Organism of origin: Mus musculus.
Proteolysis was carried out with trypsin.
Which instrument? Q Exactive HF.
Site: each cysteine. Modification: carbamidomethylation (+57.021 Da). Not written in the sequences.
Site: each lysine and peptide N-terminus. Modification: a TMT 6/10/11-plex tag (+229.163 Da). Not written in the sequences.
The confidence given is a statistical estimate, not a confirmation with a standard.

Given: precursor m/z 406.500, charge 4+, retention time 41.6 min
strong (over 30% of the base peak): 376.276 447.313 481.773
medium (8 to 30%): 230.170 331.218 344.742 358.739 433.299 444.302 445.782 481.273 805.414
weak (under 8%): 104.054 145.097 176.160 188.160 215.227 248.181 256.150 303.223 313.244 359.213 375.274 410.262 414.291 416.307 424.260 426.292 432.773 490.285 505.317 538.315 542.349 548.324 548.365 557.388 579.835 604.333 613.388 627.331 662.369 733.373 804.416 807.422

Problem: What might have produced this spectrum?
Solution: EKMDLTAK (confidence 99%)

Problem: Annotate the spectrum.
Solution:
  104.054 imm M
  230.170 intact tag
  331.218 a1+
  358.739 b2++
  359.213 b1+
  376.276 y1+
  424.260 b3++
  447.313 y2+
  481.773 b4++
  538.315 b5++
  548.365 y3+
  579.835 b6-H2O++
  604.333 int(KMD)

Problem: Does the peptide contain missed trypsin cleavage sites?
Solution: 1 missed: after K2.

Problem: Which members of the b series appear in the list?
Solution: b1, b2, b3, b4 and b5.

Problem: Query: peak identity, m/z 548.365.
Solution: At m/z 548.365 the ion is y3+, which denotes the last 3 residues (TAK), charge 1+.